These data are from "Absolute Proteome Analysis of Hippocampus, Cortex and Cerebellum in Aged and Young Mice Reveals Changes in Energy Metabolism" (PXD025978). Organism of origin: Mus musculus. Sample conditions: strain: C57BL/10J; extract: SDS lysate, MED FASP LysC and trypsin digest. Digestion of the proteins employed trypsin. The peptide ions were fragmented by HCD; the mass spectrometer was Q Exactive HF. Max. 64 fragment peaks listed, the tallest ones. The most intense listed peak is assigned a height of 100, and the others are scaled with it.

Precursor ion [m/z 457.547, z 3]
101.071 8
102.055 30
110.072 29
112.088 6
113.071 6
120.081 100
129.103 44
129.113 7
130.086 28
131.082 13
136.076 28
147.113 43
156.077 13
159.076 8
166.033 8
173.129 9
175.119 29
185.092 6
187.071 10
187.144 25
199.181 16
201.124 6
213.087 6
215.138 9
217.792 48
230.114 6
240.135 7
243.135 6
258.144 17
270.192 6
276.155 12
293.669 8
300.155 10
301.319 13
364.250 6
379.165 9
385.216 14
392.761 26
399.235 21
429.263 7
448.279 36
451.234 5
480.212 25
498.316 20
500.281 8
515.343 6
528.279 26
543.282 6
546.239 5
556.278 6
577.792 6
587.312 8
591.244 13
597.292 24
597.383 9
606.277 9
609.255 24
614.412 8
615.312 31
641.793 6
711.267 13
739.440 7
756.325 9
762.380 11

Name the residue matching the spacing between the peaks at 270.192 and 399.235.
They sit 129.043 apart, and that matches glutamate (E) (residue mass 129.043).

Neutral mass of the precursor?
Neutral mass: 1369.619 Da; formula: (m/z − 1.00728) × 3.

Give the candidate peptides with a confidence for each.
RIEESFETCEK - 99%

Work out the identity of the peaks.
y1+ 147.11 | y2+ 276.16 | y3+ 379.17 | y4+ 480.21 | y5+ 609.26 | y6+ 756.33 | b2+ 270.19 | b3+ 399.24 | b4+ 528.28 | b5+ 615.31 | b6+ 762.38 | y1-H2O+ 129.10 | y1-NH3+ 130.09 | y2-H2O+ 258.14 | y5-H2O+ 591.24 | b5-H2O+ 597.29 | a1+ 129.11 | a4+ 500.28 | a5+ 587.31 | imm. E 102.06 | imm. R-NH3 112.09 | imm. F 120.08

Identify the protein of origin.
Tyrosine-protein kinase Fer (Fer, P70451), residues 336 to 346.

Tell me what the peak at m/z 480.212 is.
That's y4+ at m/z 480.212, in other words the last 4 residues (TCEK), charge 1+.